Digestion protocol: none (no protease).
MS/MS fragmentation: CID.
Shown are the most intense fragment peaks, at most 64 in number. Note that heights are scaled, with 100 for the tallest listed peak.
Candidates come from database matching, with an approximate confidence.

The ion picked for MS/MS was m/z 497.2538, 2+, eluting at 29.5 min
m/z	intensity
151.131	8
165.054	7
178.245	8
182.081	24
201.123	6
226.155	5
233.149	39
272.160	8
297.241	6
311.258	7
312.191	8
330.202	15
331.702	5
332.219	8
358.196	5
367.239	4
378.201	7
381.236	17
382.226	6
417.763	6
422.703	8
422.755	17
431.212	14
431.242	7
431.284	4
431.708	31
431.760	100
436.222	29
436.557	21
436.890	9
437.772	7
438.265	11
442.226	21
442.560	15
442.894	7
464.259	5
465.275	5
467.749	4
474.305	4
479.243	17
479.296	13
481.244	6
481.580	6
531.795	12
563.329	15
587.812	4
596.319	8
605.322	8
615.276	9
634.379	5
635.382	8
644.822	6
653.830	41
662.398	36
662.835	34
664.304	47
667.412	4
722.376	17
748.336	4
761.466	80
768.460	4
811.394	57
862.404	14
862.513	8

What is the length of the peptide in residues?
10 amino acid residues.

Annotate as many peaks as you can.
mz,ion
233.15,y2
312.19,y3-H2O
330.20,y3
422.70,b9-H2O²⁺
431.71,b9²⁺
664.30,b7
862.40,b9

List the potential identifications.
1. PHPGSSTPTL, very strong, 99%
Probably co-isolated: KPTHVVVTL, 2+, precursor 497.31. Ions: b2 226.16, y3 332.22, y4 431.28, b4 464.26, b5 563.33, b6 662.40, y6 667.41, b7 761.47, y7 768.46, b8 862.51